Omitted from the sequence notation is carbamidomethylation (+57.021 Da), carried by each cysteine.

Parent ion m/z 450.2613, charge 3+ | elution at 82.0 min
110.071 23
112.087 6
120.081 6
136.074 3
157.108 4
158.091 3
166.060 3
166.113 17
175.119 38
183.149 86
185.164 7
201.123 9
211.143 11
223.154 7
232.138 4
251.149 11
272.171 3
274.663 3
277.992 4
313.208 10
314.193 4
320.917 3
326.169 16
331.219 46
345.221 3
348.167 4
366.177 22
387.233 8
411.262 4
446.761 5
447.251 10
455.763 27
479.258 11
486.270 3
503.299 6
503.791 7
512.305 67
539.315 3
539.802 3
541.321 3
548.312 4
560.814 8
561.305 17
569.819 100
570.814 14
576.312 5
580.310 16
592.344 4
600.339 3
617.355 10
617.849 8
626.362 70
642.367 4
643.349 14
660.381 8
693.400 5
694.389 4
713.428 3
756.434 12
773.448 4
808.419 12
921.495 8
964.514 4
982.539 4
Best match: PIDIHLTLDRR
Match probability: 99%
PTMs: none | Calculated mass: 1347.7623 Da | Error: -0.2 ppm | Explained intensity: 83% | Cleavages seen: 8 of 10 | From protein: 6-phospho-beta-glucosidase (BATR1942_17235, A0ABM5M2X5) | Position in protein: 65-75 | Organism: Bacillus atrophaeus | Observed mass: 1347.762 Da | Termini: one end was not made by the enzyme | Order not fixed by the main ion series: T7-D9
Assignments:
110.071: H immonium
112.087: R-NH3 immonium
157.108: y1-H2O
158.091: y1-NH3
166.113: y2^2
175.119: y1
183.149: a2
211.143: b2
223.154: int(IH-CO)
251.149: int(IH)
313.208: y2-H2O
314.193: y2-NH3
326.169: b3
331.219: y2
366.177: int(DIH)
387.233: y6^2
446.761: y7-H2O^2
447.251: y7-NH3^2
455.763: y7^2
479.258: int(IDIH)
503.299: y8-H2O^2
503.791: y8-NH3^2
512.305: y8^2
541.321: y4-H2O
560.814: y9-H2O^2
561.305: y9-NH3^2
569.819: y9^2
576.312: b5
617.355: y10-H2O^2
617.849: y10-NH3^2
626.362: y10^2
642.367: y5-H2O
643.349: y5-NH3
660.381: y5
756.434: y6-NH3

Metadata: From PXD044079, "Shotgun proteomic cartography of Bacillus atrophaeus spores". The material is from Bacillus atrophaeus ATCC 9372. Shotgun proteomics was used to catalogue the proteome of Bacillus atrophaeus spores, a biological indicator used to test decontamination procedures. Four spore protein samples were analysed. Conditions of this sample: strain: ATCC 9372; material: spores; extract: SDS-PAGE single band, trypsin digest. The peptides come from proteins digested with trypsin. Data acquired on Q Exactive HF.